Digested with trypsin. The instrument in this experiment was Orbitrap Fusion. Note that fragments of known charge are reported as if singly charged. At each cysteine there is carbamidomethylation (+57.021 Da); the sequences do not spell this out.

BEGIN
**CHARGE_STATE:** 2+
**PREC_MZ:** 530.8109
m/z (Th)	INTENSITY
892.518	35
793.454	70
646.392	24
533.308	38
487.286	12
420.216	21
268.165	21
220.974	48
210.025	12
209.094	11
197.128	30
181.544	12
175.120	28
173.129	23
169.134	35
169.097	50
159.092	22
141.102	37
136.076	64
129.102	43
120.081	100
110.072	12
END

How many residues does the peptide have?
It has 10 residues.

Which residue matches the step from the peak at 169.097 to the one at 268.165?
The spacing of 99.068 matches valine (V), whose residue mass is 99.068.

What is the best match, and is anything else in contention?
#1 APVFLLSASR (prob. 99%)

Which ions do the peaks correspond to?
F immonium 120.081; y7 793.454; b2 169.097; y5 533.308; a2 141.102; y8 892.518; int(PV-CO) 169.134; int(PV) 197.128; y1 175.120; y6 646.392; b3 268.165; y4 420.216

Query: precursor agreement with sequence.
Error in ppm: -0.4 (calculated m/z 530.8111).

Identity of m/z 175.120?
m/z 175.120 is assigned as y1, that is, the last residue (R), charge 1+.